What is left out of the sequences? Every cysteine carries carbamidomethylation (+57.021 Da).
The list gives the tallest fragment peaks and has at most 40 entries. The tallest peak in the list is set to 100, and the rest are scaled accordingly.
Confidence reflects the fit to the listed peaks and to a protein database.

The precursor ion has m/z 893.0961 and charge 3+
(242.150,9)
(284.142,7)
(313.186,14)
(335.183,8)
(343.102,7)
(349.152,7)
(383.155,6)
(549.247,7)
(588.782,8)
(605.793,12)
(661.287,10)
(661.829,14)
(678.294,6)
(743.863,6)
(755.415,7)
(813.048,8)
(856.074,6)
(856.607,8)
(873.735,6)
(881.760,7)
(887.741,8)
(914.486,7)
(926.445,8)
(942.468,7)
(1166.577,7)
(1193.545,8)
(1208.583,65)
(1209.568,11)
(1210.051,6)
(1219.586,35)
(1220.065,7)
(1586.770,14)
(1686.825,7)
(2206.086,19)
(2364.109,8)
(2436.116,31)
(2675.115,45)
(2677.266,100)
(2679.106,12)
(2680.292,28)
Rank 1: LQACGFNTVTTYIPWNLHEQER
Estimated probability: 60%
Neutral mass: 2676.266 Da
Fragment assignments:
(242.150,9) = b(2)
(284.142,7) = none
(313.186,14) = b(3)
(335.183,8) = none
(343.102,7) = none
(349.152,7) = none
(383.155,6) = none
(549.247,7) = none
(588.782,8) = none
(605.793,12) = none
(661.287,10) = none
(661.829,14) = none
(678.294,6) = none
(743.863,6) = none
(755.415,7) = none
(813.048,8) = none
(856.074,6) = none
(856.607,8) = none
(873.735,6) = none
(881.760,7) = none
(887.741,8) = none
(914.486,7) = none
(926.445,8) = none
(942.468,7) = none
(1166.577,7) = none
(1193.545,8) = b(11)
(1208.583,65) = y(9)
(1209.568,11) = y(20)-H2O++
(1210.051,6) = y(20)-NH3++
(1219.586,35) = none
(1220.065,7) = none
(1586.770,14) = none
(1686.825,7) = y(13)
(2206.086,19) = none
(2364.109,8) = none
(2436.116,31) = y(20)
(2675.115,45) = none
(2677.266,100) = parent
(2679.106,12) = none
(2680.292,28) = none

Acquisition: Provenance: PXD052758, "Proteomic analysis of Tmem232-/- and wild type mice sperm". This one is from Mus musculus. Proteins were cut into peptides with trypsin. Acquisition was done on timsTOF Pro. Fragments with a clear isotope pattern were recalculated as singly charged ions.